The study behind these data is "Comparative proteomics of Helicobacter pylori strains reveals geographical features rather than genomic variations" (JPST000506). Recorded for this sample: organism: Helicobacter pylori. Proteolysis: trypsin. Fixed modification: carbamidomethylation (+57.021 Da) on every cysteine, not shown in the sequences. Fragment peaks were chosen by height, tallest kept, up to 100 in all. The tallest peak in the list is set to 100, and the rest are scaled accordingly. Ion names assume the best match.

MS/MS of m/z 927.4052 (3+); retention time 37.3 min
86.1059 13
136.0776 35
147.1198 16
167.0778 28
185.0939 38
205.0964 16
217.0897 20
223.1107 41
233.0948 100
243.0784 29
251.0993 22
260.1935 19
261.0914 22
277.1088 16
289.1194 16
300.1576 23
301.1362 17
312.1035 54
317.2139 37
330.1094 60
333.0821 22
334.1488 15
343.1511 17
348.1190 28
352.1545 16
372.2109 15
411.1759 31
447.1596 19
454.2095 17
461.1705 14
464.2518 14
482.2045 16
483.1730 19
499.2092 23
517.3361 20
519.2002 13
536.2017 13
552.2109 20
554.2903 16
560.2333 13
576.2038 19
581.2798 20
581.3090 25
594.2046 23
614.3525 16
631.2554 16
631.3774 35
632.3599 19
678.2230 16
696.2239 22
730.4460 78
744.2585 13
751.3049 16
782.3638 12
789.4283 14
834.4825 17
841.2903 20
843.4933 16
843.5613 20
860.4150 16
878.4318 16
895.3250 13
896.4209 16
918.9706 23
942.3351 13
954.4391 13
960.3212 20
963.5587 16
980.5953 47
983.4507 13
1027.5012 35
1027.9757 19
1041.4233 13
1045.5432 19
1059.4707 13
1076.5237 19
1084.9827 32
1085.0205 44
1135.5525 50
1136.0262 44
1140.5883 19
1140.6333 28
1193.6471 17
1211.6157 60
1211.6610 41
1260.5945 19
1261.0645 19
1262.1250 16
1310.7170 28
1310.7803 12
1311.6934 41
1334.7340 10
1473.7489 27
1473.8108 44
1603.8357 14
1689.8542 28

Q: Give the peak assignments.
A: 260.19: y2 +LK, 317.21: y3 +G, 517.34: y5 +SL, 631.38: y6 +N, 730.45: y7 +V, 980.60: y9 +HI, 1140.63: y10 +C, 1211.66: y11 +A, 1310.72: y12 +V, 1473.81: y13 +Y, 1689.85: y15 +SE, 918.97: y16++ +F, 1027.50: y18++ +GC, 1085.02: y19++ +N[+0.9840], 1135.55: y20++ +T, 1260.59: y22++ +SY, 261.09: b2 +EM, 348.12: b3 +S, 614.35: y6-NH3, 963.56: y9-NH3, 1193.65: y11-H2O, 243.08: b2-H2O, 330.11: b3-H2O, 233.09: a2, 352.15: int(SYT), 136.08: immonium Y

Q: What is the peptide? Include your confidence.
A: EMSYTN[+0.9840]GCFSEYVACHIVNSLGLK
Certainty: very high
Next best: none